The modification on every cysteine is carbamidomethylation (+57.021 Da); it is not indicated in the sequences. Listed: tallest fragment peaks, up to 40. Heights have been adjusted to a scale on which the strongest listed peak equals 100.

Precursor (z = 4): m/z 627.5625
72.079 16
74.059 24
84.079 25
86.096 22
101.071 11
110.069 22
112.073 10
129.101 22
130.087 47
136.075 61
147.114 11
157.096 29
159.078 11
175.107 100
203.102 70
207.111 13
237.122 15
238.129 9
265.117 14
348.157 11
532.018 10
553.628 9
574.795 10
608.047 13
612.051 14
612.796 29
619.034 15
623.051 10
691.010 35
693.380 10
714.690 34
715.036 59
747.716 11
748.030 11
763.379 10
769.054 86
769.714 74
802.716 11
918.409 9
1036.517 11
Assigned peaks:
mz,ion
147.114,y1+
74.059,y1++
691.010,y18+++
714.690,y19+++
769.054,y20+++
802.716,y21+++
203.102,b2+
129.101,y1-H2O+
130.087,y1-NH3+
348.157,b3-H2O+
175.107,a2+
623.051,p-H2O++++
237.122,int(TY-CO)
265.117,int(TY)
72.079,imm(V)
86.096,imm(L/I)
101.071,imm(Q)
110.069,imm(H)
136.075,imm(Y)
Rank 1: TTYAGAETGHQLLHTM[Oxidation]YEQLVK (prob. 60%)
Precursor neutral mass: 2506.221 Da

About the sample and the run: Sample from Haloferax mediterranei ATCC 33500. The digest was prepared with trypsin. The fragments were produced by CID.